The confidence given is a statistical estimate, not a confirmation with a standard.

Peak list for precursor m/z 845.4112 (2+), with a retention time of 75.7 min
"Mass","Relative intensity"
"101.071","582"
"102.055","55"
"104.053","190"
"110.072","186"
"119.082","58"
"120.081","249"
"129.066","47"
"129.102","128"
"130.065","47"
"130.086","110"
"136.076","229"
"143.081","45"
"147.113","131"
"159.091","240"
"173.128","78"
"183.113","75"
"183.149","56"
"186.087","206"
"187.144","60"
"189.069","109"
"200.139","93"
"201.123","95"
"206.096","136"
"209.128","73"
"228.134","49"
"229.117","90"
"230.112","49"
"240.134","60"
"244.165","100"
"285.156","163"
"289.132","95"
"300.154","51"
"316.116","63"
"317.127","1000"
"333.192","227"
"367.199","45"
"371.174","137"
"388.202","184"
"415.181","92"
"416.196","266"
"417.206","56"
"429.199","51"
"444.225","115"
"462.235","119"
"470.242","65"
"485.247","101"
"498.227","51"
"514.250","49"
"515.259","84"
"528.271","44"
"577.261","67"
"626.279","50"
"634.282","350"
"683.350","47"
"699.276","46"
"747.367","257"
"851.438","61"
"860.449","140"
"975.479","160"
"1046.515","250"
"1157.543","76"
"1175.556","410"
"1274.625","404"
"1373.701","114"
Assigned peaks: 147.113 = y1+ +K, 333.192 = y2+ +W, 462.235 = y3+ +E, 577.261 = y4+ +D, 634.282 = y5+ +G, 747.367 = y6+ +L, 860.449 = y7+ +I, 975.479 = y8+ +D, 1046.515 = y9+ +A, 1175.556 = y10+ +E, 1274.625 = y11+ +V, 1373.701 = y12+ +V, 189.069 = b2+ +MG, 317.127 = b3+ +Q, 416.196 = b4+ +V, 515.259 = b5+ +V, 129.102 = y1-H2O+, 130.086 = y1-NH3+, 444.225 = y3-H2O+, 1157.543 = y10-H2O+, 289.132 = a3+, 388.202 = a4+, 186.087 = int GQ, 200.139 = int QV-CO, 201.123 = int VE-CO, 228.134 = int QV, 229.117 = int VE, 285.156 = int GQV, 300.154 = int VEA, 316.116 = int EAD, 415.181 = int VEAD, 429.199 = int EADI, 101.071 = immonium Q, 102.055 = immonium E, 104.053 = immonium M, 159.091 = immonium W
Peptide candidates:
* MGQVVEADILGDEWK	99%
Modifications: none
Formula: C74H116N18O25S
Calculated monoisotopic mass: 1688.8080 Da
Share of listed intensity explained: 75%
Bonds covered: 13 of 14
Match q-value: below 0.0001
Neutral mass: 1688.808 Da
Order taken from the database: M1-G2

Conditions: Biological source: Drosophila melanogaster. Digestion enzyme: trypsin. The fragmentation method was HCD, and the measurements were made on Q Exactive.